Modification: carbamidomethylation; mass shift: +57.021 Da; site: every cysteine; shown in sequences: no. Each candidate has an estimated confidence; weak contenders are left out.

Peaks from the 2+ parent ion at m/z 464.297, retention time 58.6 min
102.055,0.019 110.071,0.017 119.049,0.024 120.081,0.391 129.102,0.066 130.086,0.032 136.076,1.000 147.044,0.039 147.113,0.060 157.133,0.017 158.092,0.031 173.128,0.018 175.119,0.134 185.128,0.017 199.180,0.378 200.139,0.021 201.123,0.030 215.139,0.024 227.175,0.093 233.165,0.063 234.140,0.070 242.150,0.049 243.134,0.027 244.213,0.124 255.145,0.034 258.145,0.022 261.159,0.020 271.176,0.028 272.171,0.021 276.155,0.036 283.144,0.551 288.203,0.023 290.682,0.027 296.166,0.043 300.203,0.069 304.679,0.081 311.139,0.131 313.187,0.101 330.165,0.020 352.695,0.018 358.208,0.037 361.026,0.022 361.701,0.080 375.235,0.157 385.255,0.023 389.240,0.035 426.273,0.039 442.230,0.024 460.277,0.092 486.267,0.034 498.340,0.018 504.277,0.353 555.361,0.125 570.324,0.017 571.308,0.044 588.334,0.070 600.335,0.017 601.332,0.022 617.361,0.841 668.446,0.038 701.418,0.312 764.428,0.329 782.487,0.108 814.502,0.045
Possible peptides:
- LIIQALEK, probability 99%
Modifications: none; Intensity explained: 19%; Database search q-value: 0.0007; Protein: J domain-containing protein (EHI_188910, C4M2V8); Location: 399-406; Order not shown by the fragments: none
Interpreted peaks: immonium E 102.055 | y1-18 129.102 | y1-17 130.086 | y1 147.113 | a2 199.180 | b2 227.175 | y2-18 258.145 | y2 276.155 | y3 389.240 | y4 460.277 | y5-18 570.324 | y5-17 571.308 | y5 588.334 | y6 701.418 | y7 814.502
Probable co-eluting peptide: YFIESLR (2+), giving y1 175.119 | y2 288.203 | b2 311.139 | y3 375.235 | y4 504.277 | y5 617.361 | y6 764.428

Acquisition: The analysed material came from Entamoeba histolytica HM-1:IMSS. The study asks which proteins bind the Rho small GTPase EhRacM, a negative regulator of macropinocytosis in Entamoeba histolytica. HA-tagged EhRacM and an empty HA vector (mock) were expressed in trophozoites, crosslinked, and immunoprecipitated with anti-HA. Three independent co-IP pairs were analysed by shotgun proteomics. The sample: strain: HM-1:IMSS; material: trophozoites; genotype: empty vector (pEhEx-HA mock); treatment: DSP crosslinking; medium: BIS medium; extract: anti-HA co-immunoprecipitation eluate. enzyme=trypsin. Acquired on Orbitrap Fusion Lumos.